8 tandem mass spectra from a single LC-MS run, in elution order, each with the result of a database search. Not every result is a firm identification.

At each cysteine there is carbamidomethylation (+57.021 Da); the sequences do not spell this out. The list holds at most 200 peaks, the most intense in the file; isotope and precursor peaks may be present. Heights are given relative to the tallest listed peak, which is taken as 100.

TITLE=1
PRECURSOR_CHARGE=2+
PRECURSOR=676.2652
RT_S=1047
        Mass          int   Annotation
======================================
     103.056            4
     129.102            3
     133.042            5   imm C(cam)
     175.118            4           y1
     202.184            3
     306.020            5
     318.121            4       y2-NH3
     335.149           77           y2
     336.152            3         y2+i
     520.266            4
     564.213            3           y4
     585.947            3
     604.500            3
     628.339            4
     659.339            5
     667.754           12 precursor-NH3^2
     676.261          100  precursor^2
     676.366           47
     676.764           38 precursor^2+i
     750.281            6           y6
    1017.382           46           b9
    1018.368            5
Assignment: GNCNRGENDCR
Certainty: probable

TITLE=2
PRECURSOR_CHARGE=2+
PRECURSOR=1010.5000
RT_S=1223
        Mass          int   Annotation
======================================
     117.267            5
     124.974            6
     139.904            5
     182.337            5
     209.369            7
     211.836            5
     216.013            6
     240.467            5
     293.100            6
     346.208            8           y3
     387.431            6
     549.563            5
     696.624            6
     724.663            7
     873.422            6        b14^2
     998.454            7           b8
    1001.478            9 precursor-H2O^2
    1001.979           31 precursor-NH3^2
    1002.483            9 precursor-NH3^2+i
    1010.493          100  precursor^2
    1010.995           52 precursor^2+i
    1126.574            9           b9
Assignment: EQQQREQAKQEYQAQK
Certainty: probable

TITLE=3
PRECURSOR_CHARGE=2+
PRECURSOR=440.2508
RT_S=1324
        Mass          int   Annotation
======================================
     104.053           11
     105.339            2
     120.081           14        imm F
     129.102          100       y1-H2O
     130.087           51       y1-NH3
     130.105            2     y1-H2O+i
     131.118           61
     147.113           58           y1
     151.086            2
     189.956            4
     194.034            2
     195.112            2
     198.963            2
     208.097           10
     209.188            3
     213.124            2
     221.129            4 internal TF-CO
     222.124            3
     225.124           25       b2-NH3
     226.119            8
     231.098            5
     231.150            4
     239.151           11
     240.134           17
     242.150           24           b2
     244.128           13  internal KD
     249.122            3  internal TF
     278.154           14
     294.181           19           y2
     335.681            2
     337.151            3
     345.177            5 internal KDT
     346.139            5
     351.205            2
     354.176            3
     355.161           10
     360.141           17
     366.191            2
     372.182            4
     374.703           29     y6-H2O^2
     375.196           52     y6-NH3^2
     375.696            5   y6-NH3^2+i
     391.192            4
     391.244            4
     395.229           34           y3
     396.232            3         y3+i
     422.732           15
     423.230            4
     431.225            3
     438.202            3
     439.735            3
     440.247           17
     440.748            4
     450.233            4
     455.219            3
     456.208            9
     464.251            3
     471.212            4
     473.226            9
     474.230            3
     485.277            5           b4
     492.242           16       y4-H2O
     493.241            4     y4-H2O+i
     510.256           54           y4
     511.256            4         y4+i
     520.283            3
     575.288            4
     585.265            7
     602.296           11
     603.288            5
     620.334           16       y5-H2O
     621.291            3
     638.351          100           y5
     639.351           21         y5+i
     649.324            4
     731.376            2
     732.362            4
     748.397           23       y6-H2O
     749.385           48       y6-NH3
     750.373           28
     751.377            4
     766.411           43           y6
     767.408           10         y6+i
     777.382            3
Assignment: IQKDTFK
Certainty: confident

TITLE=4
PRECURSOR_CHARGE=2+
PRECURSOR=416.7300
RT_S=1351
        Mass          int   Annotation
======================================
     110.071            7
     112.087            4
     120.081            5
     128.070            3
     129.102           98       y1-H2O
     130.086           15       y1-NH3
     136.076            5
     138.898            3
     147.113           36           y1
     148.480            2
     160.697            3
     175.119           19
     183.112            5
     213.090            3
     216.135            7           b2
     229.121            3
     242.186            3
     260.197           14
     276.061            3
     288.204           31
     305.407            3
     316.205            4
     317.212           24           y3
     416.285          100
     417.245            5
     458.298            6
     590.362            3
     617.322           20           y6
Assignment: KSGENVAK
Certainty: unlikely

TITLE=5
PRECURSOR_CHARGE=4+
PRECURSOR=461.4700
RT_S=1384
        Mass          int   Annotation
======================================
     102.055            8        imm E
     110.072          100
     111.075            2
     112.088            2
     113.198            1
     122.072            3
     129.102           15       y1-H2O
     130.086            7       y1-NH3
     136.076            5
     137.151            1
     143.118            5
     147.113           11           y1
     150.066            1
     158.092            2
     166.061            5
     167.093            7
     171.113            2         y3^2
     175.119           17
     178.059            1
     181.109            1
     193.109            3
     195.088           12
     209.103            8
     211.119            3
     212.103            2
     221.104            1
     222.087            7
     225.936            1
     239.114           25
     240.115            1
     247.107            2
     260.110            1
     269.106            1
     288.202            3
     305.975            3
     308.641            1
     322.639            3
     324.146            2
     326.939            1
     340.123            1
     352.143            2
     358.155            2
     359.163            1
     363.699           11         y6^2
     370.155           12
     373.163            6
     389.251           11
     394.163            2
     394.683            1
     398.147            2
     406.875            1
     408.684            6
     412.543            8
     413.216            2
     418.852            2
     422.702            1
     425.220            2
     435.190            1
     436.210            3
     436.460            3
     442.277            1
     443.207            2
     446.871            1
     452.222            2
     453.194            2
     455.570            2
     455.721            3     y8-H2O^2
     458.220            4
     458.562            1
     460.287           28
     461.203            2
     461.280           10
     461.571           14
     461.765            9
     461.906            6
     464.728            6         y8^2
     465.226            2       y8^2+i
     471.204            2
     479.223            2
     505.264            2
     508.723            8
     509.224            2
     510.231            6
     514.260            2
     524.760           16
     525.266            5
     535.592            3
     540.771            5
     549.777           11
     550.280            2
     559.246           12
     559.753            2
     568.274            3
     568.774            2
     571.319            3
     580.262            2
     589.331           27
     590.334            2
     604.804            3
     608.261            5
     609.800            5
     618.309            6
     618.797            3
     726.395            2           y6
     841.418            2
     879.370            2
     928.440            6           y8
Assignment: AAQSNENLSDSQQEPPK
Certainty: probable

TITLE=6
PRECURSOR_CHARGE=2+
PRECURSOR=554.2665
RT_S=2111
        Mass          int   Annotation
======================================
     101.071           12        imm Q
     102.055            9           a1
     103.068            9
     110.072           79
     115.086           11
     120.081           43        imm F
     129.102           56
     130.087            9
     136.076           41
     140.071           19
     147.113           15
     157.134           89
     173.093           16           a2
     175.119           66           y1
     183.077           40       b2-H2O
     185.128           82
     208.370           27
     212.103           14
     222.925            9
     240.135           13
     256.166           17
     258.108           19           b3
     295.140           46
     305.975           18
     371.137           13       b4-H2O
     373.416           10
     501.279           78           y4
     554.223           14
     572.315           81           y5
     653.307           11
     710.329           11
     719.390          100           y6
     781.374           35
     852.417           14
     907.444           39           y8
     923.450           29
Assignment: EAGMFAPTQR
Certainty: confident

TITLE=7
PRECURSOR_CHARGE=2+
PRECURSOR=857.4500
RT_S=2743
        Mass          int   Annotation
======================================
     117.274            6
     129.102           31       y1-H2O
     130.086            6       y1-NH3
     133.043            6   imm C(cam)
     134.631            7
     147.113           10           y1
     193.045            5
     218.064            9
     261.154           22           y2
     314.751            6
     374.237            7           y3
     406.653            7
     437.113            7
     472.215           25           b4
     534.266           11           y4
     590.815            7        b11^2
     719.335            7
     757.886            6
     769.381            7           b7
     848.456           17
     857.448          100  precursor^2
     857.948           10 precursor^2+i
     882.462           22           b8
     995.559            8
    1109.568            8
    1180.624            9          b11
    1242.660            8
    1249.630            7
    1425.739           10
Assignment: EARDPSLLINACLNK
Certainty: confident

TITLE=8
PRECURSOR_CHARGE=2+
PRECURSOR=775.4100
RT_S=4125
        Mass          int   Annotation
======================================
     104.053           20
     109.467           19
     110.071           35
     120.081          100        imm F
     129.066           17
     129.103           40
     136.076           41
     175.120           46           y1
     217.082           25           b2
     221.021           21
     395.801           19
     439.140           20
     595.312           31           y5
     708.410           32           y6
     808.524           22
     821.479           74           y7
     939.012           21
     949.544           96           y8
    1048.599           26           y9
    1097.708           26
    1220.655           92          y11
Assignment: TDIGDVQILSSFVR
Certainty: probable

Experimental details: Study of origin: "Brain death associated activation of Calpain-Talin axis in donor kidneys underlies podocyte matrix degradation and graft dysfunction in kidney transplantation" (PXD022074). organism=Homo sapiens. Experimental condition: run type: fraction series; material: kidney cortex biopsy, pooled; fraction: gel slice 15. The enzyme used for digestion was trypsin. Data were collected on Q Exactive HF.